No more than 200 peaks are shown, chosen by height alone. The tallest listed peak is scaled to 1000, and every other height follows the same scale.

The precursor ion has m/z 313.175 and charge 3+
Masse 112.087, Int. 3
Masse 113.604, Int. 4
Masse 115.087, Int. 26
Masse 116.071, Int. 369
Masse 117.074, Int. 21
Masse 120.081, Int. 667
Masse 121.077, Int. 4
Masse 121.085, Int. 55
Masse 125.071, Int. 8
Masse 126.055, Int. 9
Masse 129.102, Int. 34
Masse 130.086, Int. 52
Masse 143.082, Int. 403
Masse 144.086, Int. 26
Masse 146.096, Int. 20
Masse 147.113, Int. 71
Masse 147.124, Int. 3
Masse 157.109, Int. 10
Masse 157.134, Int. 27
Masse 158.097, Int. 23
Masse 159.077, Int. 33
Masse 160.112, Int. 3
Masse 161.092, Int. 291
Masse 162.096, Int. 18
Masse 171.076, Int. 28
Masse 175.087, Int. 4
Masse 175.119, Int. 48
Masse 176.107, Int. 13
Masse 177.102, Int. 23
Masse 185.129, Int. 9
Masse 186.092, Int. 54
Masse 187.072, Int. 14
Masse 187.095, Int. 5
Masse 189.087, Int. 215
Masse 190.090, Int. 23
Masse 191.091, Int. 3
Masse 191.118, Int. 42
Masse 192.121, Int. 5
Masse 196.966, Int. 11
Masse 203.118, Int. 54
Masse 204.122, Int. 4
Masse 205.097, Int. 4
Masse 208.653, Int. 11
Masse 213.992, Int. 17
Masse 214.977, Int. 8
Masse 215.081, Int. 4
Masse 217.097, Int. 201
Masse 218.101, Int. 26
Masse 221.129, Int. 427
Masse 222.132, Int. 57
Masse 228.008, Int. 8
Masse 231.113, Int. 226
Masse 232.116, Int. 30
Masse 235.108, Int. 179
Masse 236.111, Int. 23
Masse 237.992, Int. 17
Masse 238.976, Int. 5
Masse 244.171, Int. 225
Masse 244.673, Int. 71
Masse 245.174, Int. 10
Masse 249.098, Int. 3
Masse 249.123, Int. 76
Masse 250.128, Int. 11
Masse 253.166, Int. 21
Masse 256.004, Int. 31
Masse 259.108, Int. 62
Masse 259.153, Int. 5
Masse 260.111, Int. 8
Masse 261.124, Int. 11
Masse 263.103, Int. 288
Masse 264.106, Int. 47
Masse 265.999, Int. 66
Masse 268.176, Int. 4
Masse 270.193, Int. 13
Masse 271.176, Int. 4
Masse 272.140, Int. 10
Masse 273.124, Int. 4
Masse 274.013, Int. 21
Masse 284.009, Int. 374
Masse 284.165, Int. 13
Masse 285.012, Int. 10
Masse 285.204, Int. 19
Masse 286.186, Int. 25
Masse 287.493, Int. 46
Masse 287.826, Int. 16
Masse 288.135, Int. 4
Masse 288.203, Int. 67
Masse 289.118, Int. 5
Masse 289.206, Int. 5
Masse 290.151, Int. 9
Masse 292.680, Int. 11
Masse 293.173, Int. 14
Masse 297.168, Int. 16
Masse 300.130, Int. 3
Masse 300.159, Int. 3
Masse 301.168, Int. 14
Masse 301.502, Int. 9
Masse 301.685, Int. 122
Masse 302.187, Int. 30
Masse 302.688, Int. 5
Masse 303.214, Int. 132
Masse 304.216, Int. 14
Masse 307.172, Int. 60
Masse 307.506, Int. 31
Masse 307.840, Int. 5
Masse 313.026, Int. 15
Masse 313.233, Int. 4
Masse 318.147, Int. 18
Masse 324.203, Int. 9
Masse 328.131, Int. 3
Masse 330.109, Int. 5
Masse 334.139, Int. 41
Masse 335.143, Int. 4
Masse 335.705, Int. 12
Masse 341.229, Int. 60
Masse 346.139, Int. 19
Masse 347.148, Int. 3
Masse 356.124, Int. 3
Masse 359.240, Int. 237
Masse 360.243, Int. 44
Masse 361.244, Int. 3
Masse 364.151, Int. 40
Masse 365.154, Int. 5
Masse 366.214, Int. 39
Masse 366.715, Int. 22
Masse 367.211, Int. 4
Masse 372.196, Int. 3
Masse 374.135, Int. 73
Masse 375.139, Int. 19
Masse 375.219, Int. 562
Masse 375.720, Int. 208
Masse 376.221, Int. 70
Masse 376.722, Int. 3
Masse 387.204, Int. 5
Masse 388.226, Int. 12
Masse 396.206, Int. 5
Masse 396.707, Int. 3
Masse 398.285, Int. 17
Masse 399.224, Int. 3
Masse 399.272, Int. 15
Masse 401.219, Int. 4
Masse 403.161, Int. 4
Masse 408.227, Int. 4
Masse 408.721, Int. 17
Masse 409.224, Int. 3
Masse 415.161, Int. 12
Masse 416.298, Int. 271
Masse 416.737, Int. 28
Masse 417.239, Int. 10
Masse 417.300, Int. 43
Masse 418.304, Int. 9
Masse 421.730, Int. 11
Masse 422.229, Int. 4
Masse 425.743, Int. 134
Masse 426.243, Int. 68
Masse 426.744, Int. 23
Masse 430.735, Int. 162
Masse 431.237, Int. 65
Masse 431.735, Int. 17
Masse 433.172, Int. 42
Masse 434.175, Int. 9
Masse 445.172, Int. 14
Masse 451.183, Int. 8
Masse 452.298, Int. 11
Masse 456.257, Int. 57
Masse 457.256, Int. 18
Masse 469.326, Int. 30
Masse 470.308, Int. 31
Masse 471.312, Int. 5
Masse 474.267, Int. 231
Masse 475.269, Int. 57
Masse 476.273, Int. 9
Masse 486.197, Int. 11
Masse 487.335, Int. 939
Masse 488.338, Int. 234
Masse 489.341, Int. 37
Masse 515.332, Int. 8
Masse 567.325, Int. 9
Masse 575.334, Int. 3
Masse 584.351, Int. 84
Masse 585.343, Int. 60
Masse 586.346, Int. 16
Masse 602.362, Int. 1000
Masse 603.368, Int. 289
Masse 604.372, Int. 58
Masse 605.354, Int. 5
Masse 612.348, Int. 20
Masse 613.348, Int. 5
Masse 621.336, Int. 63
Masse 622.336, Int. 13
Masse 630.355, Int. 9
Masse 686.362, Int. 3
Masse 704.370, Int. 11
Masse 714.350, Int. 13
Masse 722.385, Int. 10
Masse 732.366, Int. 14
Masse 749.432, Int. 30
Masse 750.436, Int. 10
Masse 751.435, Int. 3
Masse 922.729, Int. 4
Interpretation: STFDALRK (99%)
PTMs: none | Formula: C41H68N12O13 | Calculated mass: 936.5029 Da | Cleavages seen: 7 of 7
What each peak is:
ion	m/z
Imm-R-NH3	112.09
Imm-F	120.08
Imm-F iso1	121.09
y1-H2O	129.10
y1-NH3	130.09
y1	147.11
int(AL-CO)	157.13
int(DA-CO)	159.08
a2	161.09
a2 iso1	162.10
b2-H2O	171.08
int(AL)	185.13
int(DA)	187.07
b2	189.09
b2 iso1	190.09
b2 iso2	191.09
y3(2+)	208.65
int(TF-CO)	221.13
int(TF-CO) iso1	222.13
int(TF-H2O)	231.11
int(TF-H2O) iso1	232.12
int(FD-CO)	235.11
int(FD-CO) iso1	236.11
y4(2+)	244.17
y4(2+) iso1	244.67
y4(2+) iso2	245.17
int(TF)	249.12
int(TF) iso1	250.13
int(FD)	263.10
int(FD) iso1	264.11
int(LR)	270.19
y7(3+)	284.17
y2-H2O	285.20
y2-NH3	286.19
y5-H2O(2+)	292.68
y5-NH3(2+)	293.17
y5(2+)	301.69
y5(2+) iso1	302.19
y5(2+) iso2	302.69
y2	303.21
y2 iso1	304.22
precursor-H2O(3+)	307.17
precursor-H2O(3+) iso1	307.51
precursor-H2O(3+) iso2	307.84
b3-H2O	318.15
int(FDA)	334.14
int(FDA) iso1	335.14
int(ALR)	341.23
int(TFD-H2O)	346.14
int(TFD)	364.15
int(TFD) iso1	365.15
y6-H2O(2+)	366.21
y6-H2O(2+) iso1	366.72
y6(2+)	375.22
y6(2+) iso1	375.72
y6(2+) iso2	376.22
y6(2+) iso3	376.72
b7-H2O(2+)	387.20
b7(2+)	396.21
b7(2+) iso1	396.71
y3-H2O	398.29
y3-NH3	399.27
y3	416.30
y7-H2O(2+)	416.74
y7-H2O(2+) iso1	417.24
y3 iso1	417.30
y3 iso2	418.30
y7(2+)	425.74
y7(2+) iso1	426.24
y7(2+) iso2	426.74
b4-H2O	433.17
b4-H2O iso1	434.18
b4	451.18
int(DALR)	456.26
y4-H2O	469.33
y4-NH3	470.31
y4-NH3 iso1	471.31
y4	487.34
y4 iso1	488.34
y4 iso2	489.34
y5-H2O	584.35
y5	602.36
y5 iso1	603.37
y5 iso2	604.37
y6	749.43
y6 iso1	750.44
y6 iso2	751.44

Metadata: Derived from Homo sapiens. Proteolytic enzyme: trypsin. Fragmentation type: HCD.